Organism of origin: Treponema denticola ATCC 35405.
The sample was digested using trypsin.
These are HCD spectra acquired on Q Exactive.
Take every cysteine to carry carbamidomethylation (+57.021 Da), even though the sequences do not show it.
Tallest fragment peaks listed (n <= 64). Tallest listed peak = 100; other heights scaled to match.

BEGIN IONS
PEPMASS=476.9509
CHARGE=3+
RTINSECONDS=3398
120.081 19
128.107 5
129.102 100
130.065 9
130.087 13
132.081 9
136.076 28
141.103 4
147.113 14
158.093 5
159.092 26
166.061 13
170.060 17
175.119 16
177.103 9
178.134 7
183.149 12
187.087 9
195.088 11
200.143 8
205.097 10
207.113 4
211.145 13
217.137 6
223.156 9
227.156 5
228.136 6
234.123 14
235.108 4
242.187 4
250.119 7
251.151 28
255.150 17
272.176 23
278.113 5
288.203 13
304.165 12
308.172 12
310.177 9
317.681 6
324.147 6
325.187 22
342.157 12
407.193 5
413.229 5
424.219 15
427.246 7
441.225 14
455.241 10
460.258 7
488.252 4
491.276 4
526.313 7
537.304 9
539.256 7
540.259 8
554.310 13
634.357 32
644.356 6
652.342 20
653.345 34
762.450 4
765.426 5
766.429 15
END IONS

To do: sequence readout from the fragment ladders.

The precursor sits at m/z 476.9509 with charge 3+, so the neutral mass is 1427.831 Da.

y ions, from the C-terminus, starting at water plus a proton (19.018):
y1 147.113: +128.095 = K
y2 310.177: +163.064 = Y
y3 424.219: +114.042 = N
y4 537.304: +113.085 = L/I
y5 634.357: +97.053 = P
y6 762.450: +128.093 = K
Mass difference, last y ion to MH+: 666.39 = a gap of unknown composition

We read the b series from the N-terminus, starting from a proton (1.007):
b2 251.151: +250.144 = a gap (could be H + L/I, in either order)
b3 308.172: +57.021 = G
b4 455.241: +147.069 = F
b5 554.310: +99.069 = V

The complement of y 762.450 lies 113.09 from b 554.310: L/I

Together the steps give {250.144}GFVLKPLNYK, with each open stretch written as its mass. L is written for L/I.

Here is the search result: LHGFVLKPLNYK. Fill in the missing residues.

250.144 Da is LH, whose residues add up to 250.143.
Whole peptide: calculated 1427.829 Da, measured 1427.831.

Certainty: near certain, 99%
Ion assignments:
120.08 → imm(F)
129.10 → y1-H2O+
130.09 → y1-NH3+
136.08 → imm(Y)
147.11 → y1+
223.16 → a2+
251.15 → b2+
304.17 → GFV internal
308.17 → b3+
310.18 → y2+
317.68 → y5++
325.19 → PLN internal
342.16 → HGF internal
407.19 → y3-NH3+
424.22 → y3+
427.25 → a4+
441.23 → HGFV internal
455.24 → b4+
488.25 → PLNY internal
526.31 → a5+
537.30 → y4+
554.31 → b5+
634.36 → y5+
762.45 → y6+